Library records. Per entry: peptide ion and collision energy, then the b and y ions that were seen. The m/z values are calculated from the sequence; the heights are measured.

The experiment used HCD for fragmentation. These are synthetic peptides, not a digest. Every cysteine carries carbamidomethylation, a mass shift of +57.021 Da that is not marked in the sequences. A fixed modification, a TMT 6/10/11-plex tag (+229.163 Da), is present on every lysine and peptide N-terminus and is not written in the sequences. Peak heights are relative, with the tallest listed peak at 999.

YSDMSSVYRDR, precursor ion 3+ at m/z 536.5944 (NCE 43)
175.119   779 y1
290.146   110 y2
305.159   50 y4++
354.693   20 y5++
393.234   140 b1
398.209   30 y6++
441.725   20 y7++
480.266   130 b2
507.245   260 y8++
595.292   999 b3
608.275   50 y10++
609.310   30 y4
659.819   20 b9++
717.332   60 b10++
726.333   220 b4
813.365   90 b5
900.397   50 b6

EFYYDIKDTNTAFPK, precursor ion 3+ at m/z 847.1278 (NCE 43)
237.168   10 y2++
359.213   669 b1
376.276   370 y1
473.328   999 y2
506.281   350 b2
620.397   120 y3
669.345   200 b3
691.434   50 y4
709.392   20 b7++
766.906   90 b8++
792.482   30 y5
796.974   20 y10++
817.429   10 b9++
832.408   70 b4
874.451   50 b10++
924.975   20 b11++
947.435   350 b5
1007.572   30 y7
1060.519   40 b6

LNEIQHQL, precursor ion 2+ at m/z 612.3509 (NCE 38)
132.102   30 y1
260.160   70 y2
343.254   80 b1
397.219   150 y3
457.297   80 b2
482.774   210 b6++
525.278   10 y4
546.804   140 b7++
586.340   649 b3
699.424   549 b4
827.482   999 b5
964.541   90 b6

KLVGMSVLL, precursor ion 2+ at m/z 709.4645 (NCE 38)
245.186   70 y2
428.805   100 b4++
494.325   240 b5++
537.841   999 b6++
587.375   420 b7++
643.917   150 b8++
700.512   30 b2
799.581   30 b3
856.602   20 b4
987.643   30 b5
1074.675   70 b6
1173.743   30 b7

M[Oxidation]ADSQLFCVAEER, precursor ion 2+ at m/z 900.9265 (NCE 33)
175.119   759 y1
304.162   999 y2
377.206   250 b1
433.204   80 y3
448.243   70 b2
504.241   180 y4
563.270   320 b3
603.310   130 y5
650.302   40 b4
763.340   160 y6
778.360   160 b5
891.444   170 b6
910.409   200 y7
1023.493   150 y8
1038.513   70 b7
1151.551   120 y9
1198.543   40 b8
1238.583   679 y10
1297.612   30 b9
1353.610   120 y11
1368.649   30 b10
1424.647   210 y12
1497.692   30 b11
1626.734   20 b12